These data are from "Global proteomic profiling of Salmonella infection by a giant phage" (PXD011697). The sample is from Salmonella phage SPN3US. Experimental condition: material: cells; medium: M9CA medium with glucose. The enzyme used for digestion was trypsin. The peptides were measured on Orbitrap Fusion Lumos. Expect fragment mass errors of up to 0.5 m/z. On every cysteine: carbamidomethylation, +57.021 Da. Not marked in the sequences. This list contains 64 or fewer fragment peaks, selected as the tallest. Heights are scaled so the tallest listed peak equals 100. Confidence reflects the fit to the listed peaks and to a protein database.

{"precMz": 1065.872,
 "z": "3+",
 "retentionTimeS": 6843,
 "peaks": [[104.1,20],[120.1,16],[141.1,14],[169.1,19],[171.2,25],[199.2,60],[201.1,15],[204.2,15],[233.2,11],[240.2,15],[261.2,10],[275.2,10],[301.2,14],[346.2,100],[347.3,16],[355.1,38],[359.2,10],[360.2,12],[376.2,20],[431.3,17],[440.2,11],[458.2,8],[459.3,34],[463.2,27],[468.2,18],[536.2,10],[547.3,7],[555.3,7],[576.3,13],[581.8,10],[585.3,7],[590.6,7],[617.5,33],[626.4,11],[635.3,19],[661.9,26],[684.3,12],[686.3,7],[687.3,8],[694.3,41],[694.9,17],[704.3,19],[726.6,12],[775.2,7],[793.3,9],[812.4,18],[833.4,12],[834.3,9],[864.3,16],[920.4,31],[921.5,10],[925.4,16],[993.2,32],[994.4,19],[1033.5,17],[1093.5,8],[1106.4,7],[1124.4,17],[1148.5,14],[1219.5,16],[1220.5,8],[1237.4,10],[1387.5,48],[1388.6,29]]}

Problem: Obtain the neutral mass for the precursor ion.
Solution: 3194.594 Da, i.e. (m/z − 1.00728) × 3.

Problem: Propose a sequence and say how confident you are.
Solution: VVFLPDYCVSAAEMLIPAADISEQISTAGK
Match confidence: confident, 99%
Lower-ranked matches: nothing close

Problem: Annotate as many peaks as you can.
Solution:
- 204.2: y2
- 275.2: y3
- 376.2: y4
- 463.2: y5
- 576.3: y6
- 704.3: y7
- 833.4: y8
- 920.4: y9
- 1033.5: y10
- 1148.5: y11
- 1219.5: y12
- 1387.5: y14
- 694.3: y14^2
- 199.2: b2
- 346.2: b3
- 459.3: b4
- 1093.5: b9
- 547.3: b9^2
- 661.9: b12^2
- 359.2: y4-17
- 686.3: y7-18
- 687.3: y7-17
- 171.2: a2
- 431.3: a4
- 104.1: immonium M
- 120.1: immonium F
- 921.5: y9+i
- 1220.5: y12+i
- 1388.6: y14+i

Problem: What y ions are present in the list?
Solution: y2, y3, y4, y5, y6, y7, y8, y9, y10, y11, y12 and y14.